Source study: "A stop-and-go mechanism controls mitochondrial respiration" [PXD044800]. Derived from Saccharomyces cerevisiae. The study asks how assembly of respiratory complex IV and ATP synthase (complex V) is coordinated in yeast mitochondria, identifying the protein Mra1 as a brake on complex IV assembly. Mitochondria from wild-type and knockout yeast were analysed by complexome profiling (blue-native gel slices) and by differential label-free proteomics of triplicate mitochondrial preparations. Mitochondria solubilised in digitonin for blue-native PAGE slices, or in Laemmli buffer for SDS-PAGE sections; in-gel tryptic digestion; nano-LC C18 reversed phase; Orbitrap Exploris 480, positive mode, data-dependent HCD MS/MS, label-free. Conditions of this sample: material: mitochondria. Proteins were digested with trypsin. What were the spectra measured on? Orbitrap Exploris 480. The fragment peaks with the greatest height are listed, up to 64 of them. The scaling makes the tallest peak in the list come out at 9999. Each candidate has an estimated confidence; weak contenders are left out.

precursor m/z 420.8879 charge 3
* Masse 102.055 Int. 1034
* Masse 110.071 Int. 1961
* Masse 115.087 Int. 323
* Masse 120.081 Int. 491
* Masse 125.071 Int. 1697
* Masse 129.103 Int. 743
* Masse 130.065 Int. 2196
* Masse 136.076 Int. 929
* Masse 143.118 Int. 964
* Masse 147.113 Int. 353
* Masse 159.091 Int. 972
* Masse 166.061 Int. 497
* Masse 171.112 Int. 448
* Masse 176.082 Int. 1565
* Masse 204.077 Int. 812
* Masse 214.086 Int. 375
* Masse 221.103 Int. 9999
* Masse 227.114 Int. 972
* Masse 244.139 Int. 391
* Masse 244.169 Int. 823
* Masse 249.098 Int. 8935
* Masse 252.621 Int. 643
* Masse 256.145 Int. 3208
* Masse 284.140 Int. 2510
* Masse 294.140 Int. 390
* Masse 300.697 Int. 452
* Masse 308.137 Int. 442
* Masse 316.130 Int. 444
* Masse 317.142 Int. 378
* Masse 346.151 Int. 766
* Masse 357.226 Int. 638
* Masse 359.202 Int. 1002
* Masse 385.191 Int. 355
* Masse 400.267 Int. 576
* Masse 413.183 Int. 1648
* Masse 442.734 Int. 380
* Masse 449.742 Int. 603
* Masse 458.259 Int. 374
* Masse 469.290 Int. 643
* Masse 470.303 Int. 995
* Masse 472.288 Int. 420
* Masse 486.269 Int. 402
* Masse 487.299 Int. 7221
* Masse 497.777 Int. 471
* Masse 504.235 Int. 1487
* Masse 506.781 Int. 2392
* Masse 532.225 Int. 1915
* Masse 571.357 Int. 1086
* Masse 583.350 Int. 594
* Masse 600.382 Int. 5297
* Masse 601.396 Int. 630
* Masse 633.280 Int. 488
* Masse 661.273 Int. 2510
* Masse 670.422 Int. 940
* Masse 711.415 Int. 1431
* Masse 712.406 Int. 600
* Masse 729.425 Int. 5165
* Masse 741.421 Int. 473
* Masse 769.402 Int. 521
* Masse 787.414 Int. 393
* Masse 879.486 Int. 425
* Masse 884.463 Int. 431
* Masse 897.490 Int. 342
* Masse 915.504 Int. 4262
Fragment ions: 102.055 [immonium E], 110.071 [immonium H], 129.103 [y1-H2O], 147.113 [y1], 159.091 [immonium W], 221.103 [a2], 244.139 [internal SR], 244.169 [y2], 249.098 [b2], 256.145 [internal PW-CO], 284.140 [internal PW], 300.697 [y5++], 316.130 [internal WE], 346.151 [b3], 357.226 [internal LSR], 400.267 [y3], 413.183 [internal PWE], 449.742 [y7-NH3++], 458.259 [y7++], 469.290 [y4-H2O], 486.269 [internal ELSR], 487.299 [y4], 497.777 [y8-H2O++], 504.235 [a4], 506.781 [y8++], 532.225 [b4], 600.382 [y5], 633.280 [a5], 661.273 [b5], 711.415 [y6-H2O], 729.425 [y6], 769.402 [internal PWELSR], 897.490 [y7-H2O], 915.504 [y7]
Potential peptides:
  (-17.03)-QHPWELSRPK (confidence 0.99)
Modifications: cyclisation to pyroglutamate on the N-terminus
Formula: C58H85N17O15
Error: +0.6 ppm
Intensity explained: 76%
Cleavages seen: 8 of 9
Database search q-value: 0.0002
Protein match: Small ribosomal subunit protein mS23 (RSM25, P40496)
Position in protein: 111-120